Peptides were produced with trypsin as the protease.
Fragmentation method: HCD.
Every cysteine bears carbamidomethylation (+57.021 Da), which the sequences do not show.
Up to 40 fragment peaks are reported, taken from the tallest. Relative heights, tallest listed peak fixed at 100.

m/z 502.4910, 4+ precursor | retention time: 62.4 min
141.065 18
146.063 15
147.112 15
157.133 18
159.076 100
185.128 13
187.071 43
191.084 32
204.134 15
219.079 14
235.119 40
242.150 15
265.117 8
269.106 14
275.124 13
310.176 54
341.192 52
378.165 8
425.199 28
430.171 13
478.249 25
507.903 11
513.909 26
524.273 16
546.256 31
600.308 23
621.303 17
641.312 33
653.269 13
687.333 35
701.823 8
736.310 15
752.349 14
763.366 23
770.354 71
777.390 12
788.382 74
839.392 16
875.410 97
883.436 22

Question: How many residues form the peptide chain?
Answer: The peptide has 18 residues.

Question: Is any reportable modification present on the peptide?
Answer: No, none.

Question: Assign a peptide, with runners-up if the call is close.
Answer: DALAPHMSAETLEYHHGK, probability 99%

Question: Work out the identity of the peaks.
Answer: {"159.08": "a2", "770.35": "y6", "341.19": "y3", "187.07": "b2", "235.12": "int(PH)", "641.31": "y5", "191.08": "int(MS-28)", "546.26": "y14^3+", "513.91": "y13^3+", "478.25": "y4", "883.44": "y7", "157.13": "int(AL-28)", "147.11": "y1", "204.13": "y2", "269.11": "int(HM)", "752.35": "y6-18", "219.08": "int(MS)", "430.17": "int(EYH)", "275.12": "int(HH)", "185.13": "int(AL)", "653.27": "int(PHMSAE)", "701.82": "y12^2+"}